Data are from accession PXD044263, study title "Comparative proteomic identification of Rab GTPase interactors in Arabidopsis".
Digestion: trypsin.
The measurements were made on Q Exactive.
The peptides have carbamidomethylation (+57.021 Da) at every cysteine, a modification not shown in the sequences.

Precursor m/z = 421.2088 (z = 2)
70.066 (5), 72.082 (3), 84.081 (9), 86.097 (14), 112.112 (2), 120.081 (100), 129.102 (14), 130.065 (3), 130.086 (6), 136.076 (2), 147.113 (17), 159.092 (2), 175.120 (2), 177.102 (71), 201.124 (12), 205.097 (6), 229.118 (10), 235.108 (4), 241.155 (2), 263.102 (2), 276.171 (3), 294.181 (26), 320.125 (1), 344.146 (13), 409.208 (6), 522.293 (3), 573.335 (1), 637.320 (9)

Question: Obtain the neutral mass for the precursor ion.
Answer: From (m/z − 1.00728) × 2 we get 840.403 Da.

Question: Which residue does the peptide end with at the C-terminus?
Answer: Lysine, symbol K.

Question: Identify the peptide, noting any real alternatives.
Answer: GFDLDFK
Confidence: 0.99

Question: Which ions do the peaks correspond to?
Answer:
120.081  imm. F
177.102  a2
294.181  y2
147.113  y1
129.102  y1-H2O
86.097  imm. L/I
344.146  internal DLD
201.124  internal DL-CO
229.118  internal DL
84.081  imm. K-NH3
637.320  y5
409.208  y3
130.086  y1-NH3
205.097  b2
235.108  internal FD-CO
522.293  y4
276.171  y2-H2O
263.102  internal FD
320.125  b3